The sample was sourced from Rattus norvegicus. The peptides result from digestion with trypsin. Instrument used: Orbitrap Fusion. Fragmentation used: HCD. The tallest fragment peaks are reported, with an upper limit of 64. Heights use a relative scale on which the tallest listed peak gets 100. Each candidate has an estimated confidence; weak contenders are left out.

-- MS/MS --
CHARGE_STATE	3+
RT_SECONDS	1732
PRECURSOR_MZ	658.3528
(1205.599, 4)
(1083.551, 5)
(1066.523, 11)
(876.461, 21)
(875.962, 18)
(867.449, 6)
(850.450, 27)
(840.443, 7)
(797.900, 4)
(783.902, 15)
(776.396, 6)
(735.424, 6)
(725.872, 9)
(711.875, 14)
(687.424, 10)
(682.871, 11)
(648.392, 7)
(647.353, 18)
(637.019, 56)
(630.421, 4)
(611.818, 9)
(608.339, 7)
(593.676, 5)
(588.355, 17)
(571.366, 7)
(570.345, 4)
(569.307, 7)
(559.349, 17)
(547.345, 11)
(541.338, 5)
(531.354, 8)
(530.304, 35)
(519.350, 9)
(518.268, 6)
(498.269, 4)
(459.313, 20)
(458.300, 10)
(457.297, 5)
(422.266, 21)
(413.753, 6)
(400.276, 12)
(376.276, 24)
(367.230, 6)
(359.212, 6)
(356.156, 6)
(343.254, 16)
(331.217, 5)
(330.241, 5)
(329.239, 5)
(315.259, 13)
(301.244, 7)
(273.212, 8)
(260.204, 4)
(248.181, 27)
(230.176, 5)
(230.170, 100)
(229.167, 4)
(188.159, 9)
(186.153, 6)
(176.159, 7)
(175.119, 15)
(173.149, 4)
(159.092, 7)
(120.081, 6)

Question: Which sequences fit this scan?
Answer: (+229.16)-LGFTSDTDRVEM(+15.99)K(+229.16)
Posterior probability: 0.99
Lower-ranked matches: none in contention

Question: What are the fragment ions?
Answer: immonium F at 120.08, whole tag at 230.17, a1 at 315.26, b1 at 343.25, y1 at 376.28, b2 at 400.28, y2-CH4SO at 459.31, a3 at 519.35, b3 at 547.35, y3-CH4SO at 588.36, b9++ at 611.82, p-CH4SO+++ at 637.02, b4 at 648.39, y4-CH4SO at 687.42, b11++ at 725.87, b5 at 735.42, b6 at 850.45, b8 at 1066.52, b9-NH3 at 1205.60